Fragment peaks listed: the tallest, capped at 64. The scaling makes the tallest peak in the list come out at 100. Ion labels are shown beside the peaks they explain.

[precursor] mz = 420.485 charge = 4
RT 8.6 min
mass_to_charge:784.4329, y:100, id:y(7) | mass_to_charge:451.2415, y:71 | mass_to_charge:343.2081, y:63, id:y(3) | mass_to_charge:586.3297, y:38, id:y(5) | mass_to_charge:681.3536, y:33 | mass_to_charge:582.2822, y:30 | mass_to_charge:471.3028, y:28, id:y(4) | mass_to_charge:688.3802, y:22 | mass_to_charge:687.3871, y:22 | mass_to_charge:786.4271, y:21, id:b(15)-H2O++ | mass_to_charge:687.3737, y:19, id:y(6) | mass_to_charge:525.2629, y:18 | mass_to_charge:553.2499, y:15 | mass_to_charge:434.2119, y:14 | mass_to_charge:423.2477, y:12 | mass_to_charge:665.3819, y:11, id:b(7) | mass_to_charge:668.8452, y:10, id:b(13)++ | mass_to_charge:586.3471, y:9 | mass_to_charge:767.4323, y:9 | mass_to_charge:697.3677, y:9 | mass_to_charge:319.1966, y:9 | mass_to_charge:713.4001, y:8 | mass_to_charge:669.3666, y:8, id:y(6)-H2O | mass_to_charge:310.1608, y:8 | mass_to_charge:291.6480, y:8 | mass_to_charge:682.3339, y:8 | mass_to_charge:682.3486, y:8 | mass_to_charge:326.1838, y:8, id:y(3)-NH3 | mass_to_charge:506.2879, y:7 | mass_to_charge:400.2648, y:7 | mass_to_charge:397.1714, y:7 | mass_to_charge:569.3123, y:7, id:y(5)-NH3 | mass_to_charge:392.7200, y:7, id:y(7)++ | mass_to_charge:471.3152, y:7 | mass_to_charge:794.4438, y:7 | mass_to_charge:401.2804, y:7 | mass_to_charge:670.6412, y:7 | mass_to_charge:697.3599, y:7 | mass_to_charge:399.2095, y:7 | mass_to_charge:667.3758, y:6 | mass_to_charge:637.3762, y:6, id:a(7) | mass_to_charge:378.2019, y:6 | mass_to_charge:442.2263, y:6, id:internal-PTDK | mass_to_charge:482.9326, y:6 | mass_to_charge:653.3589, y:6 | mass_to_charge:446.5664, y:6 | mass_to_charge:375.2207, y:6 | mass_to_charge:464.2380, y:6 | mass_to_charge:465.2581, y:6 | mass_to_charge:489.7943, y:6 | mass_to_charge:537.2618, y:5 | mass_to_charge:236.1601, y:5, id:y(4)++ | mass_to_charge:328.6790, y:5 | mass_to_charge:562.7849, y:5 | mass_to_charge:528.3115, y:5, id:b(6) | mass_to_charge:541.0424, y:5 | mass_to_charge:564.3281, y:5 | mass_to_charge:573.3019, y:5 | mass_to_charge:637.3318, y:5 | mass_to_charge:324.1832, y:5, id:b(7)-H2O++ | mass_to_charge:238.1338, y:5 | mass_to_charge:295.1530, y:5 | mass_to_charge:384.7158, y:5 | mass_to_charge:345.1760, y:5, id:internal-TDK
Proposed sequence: TIKGAGHMVPTDKPRA [90%]
Intensity explained: 42% | Bond coverage: 7 of 15 | Species: Mus musculus

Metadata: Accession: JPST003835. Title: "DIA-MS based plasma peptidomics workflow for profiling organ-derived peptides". Species sampled: Mus musculus. Experimental condition: material: liver; extract: endogenous peptide extract. No protease was used to prepare these peptides. These spectra were measured on timsTOF HT.